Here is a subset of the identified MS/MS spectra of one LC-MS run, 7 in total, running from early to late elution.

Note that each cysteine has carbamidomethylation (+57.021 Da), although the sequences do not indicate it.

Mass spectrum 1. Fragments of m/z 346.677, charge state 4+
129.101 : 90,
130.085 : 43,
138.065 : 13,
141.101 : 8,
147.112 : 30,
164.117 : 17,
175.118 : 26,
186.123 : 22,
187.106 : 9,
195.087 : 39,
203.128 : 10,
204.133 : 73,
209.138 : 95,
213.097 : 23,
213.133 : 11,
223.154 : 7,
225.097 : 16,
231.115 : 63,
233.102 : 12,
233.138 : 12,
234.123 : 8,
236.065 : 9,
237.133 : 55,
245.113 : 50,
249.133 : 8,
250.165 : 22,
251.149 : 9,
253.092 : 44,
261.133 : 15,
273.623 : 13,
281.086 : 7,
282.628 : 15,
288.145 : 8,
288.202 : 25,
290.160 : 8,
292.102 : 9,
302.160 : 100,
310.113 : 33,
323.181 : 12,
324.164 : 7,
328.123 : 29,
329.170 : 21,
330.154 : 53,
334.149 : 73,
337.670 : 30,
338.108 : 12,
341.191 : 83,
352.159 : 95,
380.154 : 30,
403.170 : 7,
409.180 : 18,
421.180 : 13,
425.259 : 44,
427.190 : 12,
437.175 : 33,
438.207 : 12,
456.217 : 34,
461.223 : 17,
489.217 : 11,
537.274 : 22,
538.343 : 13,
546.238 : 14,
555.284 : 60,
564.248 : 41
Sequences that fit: {"HGDKM(+15.99)NFIHLR": 0.90}
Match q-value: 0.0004 | Protein: Mannonate dehydratase (uxuA, A5FC71)
Fragment annotation: {"y1": 175.118, "y2": 288.202, "y3": 425.259, "y3++": 213.133, "y4": 538.343, "b2": 195.087, "b3": 310.113, "b4": 438.207, "b3-H2O": 292.102, "b4-NH3": 421.180}

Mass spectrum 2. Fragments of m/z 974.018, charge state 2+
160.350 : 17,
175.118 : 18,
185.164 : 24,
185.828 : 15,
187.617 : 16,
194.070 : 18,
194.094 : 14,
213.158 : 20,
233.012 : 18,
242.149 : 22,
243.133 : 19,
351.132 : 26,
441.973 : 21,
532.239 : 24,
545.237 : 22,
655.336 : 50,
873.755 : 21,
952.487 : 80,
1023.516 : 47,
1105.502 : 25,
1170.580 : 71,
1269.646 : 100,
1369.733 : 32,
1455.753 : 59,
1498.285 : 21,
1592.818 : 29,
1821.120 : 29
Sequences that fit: {"IGAIHSVVFAGFSASAVSAR": 0.90}
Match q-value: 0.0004 | Protein: Acetate--CoA ligase (Fjoh_2859, A5FFY2)
Fragment annotation: {"y1": 175.118, "y10": 952.487, "y11": 1023.516, "y12": 1170.580, "y13": 1269.646, "y15": 1455.753, "y16": 1592.818, "b3": 242.149}

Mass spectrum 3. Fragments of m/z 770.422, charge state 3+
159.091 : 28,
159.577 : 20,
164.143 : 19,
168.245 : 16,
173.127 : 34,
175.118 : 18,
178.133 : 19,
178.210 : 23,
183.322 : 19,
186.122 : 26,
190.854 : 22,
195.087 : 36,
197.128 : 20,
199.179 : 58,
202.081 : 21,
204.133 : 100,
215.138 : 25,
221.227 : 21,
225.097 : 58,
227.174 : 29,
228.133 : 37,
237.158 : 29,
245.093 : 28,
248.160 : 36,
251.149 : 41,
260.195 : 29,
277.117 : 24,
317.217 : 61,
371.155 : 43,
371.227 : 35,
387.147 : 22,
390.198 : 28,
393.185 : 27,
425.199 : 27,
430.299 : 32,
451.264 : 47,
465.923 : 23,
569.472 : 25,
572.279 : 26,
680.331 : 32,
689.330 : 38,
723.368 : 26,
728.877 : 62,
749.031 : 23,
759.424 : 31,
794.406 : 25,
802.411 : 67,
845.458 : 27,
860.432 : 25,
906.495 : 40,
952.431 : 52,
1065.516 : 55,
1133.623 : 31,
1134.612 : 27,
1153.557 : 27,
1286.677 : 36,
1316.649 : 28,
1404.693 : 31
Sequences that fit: {"ILSHINLDVQHGEFIYIIGK": 0.90}
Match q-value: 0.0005 | Protein: Cell division ATP-binding protein FtsE (Fjoh_2245, A5FHQ2)
Fragment annotation: {"y2": 204.133, "y3": 317.217, "y4": 430.299, "b2": 227.174, "b4": 451.264, "b8": 906.495, "b10": 1133.623, "b13++": 728.877, "b14++": 802.411, "y2-H2O": 186.122, "y11-H2O": 1286.677, "a2": 199.179, "EFI internal": 390.198}

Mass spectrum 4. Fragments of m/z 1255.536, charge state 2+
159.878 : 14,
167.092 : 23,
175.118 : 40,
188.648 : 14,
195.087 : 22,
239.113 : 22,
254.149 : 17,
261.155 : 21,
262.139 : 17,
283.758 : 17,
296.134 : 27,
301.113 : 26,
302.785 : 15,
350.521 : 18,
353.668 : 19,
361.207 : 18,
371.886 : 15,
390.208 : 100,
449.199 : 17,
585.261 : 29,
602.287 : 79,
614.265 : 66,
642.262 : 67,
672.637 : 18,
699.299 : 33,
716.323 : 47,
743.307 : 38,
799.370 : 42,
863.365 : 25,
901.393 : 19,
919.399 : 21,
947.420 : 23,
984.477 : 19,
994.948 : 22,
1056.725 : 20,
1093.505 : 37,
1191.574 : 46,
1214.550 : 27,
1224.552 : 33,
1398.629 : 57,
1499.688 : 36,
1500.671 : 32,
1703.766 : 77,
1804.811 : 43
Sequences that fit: {"ANDFGHTGFTGTFFFM(+15.99)NPDTNR": 0.90}
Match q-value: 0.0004 | Protein: Beta-lactamase (Fjoh_4807, A5FAG4)
Fragment annotation: {"y1": 175.118, "y3": 390.208, "y5": 602.287, "y6": 716.323, "y7": 863.365, "b3": 301.113, "b6": 642.262, "b7": 743.307, "y5-NH3": 585.261, "y6-NH3": 699.299, "y7-CH4SO": 799.370, "y9-CH4SO": 1093.505, "y12-CH4SO": 1398.629, "y13-CH4SO": 1499.688, "y15-CH4SO": 1703.766, "y16-CH4SO": 1804.811, "a6": 614.265, "GHT internal": 296.134}

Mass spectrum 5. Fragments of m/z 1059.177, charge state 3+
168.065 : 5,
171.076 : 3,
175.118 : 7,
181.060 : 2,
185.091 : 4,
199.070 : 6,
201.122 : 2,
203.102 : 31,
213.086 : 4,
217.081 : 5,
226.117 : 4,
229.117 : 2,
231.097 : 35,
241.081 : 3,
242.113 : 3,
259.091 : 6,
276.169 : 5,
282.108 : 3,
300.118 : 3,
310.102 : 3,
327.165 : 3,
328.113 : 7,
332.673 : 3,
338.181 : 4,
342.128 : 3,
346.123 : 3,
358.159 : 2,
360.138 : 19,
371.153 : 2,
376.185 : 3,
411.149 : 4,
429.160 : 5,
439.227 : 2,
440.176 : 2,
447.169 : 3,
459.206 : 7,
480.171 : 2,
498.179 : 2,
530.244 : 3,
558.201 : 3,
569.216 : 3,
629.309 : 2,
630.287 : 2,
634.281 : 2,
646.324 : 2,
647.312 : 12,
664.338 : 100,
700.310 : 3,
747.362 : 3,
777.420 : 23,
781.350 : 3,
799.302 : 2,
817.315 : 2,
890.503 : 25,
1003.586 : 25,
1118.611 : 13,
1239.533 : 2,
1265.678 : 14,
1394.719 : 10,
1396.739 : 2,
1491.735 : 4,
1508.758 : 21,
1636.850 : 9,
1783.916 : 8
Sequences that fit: {"TEESESTAVTEEVFKNEFDILIPQTYR": 0.99}
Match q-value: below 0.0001 | Protein: Hypothetical lipoprotein (Fjoh_5055, A5F9R8)
Fragment annotation: {"y1": 175.118, "y2": 338.181, "y3": 439.227, "y5": 664.338, "y5++": 332.673, "y6": 777.420, "y7": 890.503, "y8": 1003.586, "y9": 1118.611, "y10": 1265.678, "y11": 1394.719, "y12": 1508.758, "y13": 1636.850, "y14": 1783.916, "b2": 231.097, "b3": 360.138, "b4": 447.169, "y5-H2O": 646.324, "y5-NH3": 647.312, "y12-NH3": 1491.735, "b2-H2O": 213.086, "b3-H2O": 342.128, "b4-H2O": 429.160, "b5-H2O": 558.201, "b8-H2O": 817.315, "a2": 203.102, "ES-H2O internal": 199.070, "VT internal": 201.122, "ES internal": 217.081, "PQ internal": 226.117, "EV internal": 229.117, "EE-H2O internal": 241.081, "EE internal": 259.091, "FK internal": 276.169, "PQT internal": 327.165, "EES-H2O internal": 328.113, "EES internal": 346.123, "EEV internal": 358.159, "EVF internal": 376.185, "VTEE internal": 459.206}

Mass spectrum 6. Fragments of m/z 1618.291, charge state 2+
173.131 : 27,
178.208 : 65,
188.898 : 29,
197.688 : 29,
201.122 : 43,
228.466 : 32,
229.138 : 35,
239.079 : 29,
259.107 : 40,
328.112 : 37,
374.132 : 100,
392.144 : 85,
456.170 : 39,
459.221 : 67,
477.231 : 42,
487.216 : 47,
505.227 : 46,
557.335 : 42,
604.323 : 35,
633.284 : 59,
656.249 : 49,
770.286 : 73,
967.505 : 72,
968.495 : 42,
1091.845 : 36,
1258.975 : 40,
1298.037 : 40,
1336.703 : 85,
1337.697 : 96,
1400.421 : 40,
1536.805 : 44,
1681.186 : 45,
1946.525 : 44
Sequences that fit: {"EFDIQIPDDQAENIATVGQAISYIEEAKK": 0.90}
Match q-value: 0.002 | Protein: Acyl carrier protein (acpP, A5FKU7)
Fragment annotation: {"y5": 604.323, "y8": 967.505, "y12": 1336.703, "y14": 1536.805, "b3": 392.144, "b4": 505.227, "b5": 633.284, "b2-H2O": 259.107, "b3-H2O": 374.132, "b4-H2O": 487.216, "a4": 477.231, "PDD internal": 328.112, "PDDQ internal": 456.170, "PDDQAE internal": 656.249, "y12 13C": 1337.697}

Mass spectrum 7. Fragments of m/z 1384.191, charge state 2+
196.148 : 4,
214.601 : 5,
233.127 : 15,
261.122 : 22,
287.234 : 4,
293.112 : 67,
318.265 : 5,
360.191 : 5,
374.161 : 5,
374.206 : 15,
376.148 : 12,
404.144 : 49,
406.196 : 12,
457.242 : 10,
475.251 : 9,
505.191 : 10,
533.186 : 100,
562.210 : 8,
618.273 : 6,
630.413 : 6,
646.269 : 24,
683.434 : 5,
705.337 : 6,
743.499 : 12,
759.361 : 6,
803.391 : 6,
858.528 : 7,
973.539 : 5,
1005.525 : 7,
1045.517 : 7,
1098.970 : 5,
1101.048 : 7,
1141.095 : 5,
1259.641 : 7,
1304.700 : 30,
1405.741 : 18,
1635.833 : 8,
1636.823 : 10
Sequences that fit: {"(-17.03)-QEYEIIPYLTETPSFDDLKELLK": 0.99}
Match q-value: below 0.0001 | Protein: Arsenate reductase (Fjoh_4784, A5FAI9)
Fragment annotation: {"y5": 630.413, "y6": 743.499, "y7": 858.528, "y8": 973.539, "y11": 1304.700, "y12": 1405.741, "y14": 1635.833, "b3": 404.144, "b4": 533.186, "b5": 646.269, "b6": 759.361, "a3": 376.148, "a4": 505.191, "a5": 618.273, "PY-CO internal": 233.127, "PY internal": 261.122, "EY internal": 293.112, "IPY internal": 374.206, "YEI internal": 406.196, "PYLT internal": 475.251, "PSFDD internal": 562.210, "PYLTET internal": 705.337, "y14 13C": 1636.823}

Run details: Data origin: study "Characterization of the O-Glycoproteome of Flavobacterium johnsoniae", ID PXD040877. Species of origin: Flavobacterium johnsoniae UW101. Sample conditions: strain: UW101; material: soluble fraction; extract: SDS-PAGE gel bands, trypsin digest. Digestion: trypsin. MS instrument: Orbitrap Fusion Lumos.